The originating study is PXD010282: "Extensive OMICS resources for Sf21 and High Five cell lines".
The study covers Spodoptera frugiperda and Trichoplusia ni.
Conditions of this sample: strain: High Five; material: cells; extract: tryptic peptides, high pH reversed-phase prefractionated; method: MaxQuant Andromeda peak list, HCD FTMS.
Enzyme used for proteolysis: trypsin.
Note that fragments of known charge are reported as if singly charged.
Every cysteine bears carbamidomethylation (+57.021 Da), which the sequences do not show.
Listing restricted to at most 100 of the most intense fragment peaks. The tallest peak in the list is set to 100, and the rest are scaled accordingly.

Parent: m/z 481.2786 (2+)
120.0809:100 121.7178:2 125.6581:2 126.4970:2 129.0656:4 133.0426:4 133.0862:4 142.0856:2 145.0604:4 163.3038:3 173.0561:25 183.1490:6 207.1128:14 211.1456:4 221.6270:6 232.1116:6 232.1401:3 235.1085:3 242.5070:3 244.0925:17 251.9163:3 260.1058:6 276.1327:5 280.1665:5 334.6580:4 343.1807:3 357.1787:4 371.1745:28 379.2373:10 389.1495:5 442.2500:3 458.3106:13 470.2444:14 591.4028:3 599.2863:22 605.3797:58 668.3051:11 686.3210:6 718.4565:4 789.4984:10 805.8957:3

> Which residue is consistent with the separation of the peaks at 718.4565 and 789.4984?
The peaks are 71.0419 apart, matching alanine (A) with residue mass 71.0371.

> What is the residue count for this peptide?
Residues: 8.

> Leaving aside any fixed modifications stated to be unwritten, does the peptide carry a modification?
Yes. To be listed: carbamylation on the N-terminus.

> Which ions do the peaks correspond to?
232.1401 = y2, 458.3106 = y4, 605.3797 = y5, 718.4565 = y6, 789.4984 = y7, 173.0561 = b1, 244.0925 = b2, 357.1787 = b3, 145.0604 = a1, 120.0809 = F immonium

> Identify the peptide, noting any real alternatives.
[Carbamyl]-EAIFIIGR (good, 90%)

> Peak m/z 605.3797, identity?
m/z 605.3797 is y5: the last 5 residues (FIIGR), charge 1+.

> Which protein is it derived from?
SFRICE_000483 (SFRICE_000483, A0A2H1VH60, Spodoptera frugiperda), residues 768 to 775; number of other genes with the same peptide: 3.

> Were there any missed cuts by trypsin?
Zero.

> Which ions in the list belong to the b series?
b1, b2 and b3.